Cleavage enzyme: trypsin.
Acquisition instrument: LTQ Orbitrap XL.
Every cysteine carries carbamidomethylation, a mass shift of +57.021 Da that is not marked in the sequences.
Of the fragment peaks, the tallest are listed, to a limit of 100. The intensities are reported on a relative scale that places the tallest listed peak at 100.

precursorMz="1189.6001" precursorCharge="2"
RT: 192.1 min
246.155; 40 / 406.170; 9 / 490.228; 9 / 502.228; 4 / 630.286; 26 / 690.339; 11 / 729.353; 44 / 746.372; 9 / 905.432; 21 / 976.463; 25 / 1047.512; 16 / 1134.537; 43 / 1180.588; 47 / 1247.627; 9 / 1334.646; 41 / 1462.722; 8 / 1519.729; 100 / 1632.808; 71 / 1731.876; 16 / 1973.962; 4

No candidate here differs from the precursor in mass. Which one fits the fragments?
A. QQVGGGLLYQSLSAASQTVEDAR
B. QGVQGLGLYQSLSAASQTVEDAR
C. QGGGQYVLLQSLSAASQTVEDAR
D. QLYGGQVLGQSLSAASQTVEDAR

Choice D, QLYGGQVLGQSLSAASQTVEDAR. Matches among the b and y ions: 10 for A, 10 for B, 10 for C and 15 for D.

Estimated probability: 99%
Peak annotations:
y(15)	1519.729
y(16)	1632.808
prec-18^2	1180.588
b(7)-17	729.353
y(11)	1134.537
y(13)	1334.646
y(2)	246.155
b(6)-17	630.286
y(9)	976.463
y(8)	905.432
y(17)	1731.876
y(10)	1047.512
y(6)	690.339
b(7)	746.372
y(4)	490.228
y(12)	1247.627
int(YGGQ)	406.170
y(14)	1462.722
y(20)	1973.962
b(5)-17	502.228